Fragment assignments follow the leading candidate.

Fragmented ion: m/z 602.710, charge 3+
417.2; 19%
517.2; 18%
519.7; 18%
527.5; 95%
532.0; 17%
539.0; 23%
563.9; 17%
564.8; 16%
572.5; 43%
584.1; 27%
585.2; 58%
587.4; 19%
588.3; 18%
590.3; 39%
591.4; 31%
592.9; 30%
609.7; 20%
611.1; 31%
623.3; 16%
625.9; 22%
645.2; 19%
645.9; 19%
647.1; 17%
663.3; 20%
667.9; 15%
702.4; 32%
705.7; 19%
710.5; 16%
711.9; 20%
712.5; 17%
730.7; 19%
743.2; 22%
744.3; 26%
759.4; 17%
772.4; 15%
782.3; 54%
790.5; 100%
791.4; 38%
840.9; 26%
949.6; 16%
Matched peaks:
517.2	y4
532.0	b10²⁺
572.5	y11²⁺
702.4	b14²⁺
744.3	y7
790.5	y15²⁺
949.6	b9
Peptide: LLPLLISQALGVALEQK (0.90)
PTMs: none
Calculated mass: 1805.1026 Da
Share of listed intensity explained: 23%
Bonds covered: 6 of 16
Observed mass: 1805.108 Da
Order not shown by the fragments: P3-I6, S7-A9, G11-A13, E15-K17

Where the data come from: Cleaved with trypsin. Peptides were fragmented with CID. Low-resolution MS/MS; allow 0.5 m/z on fragment masses.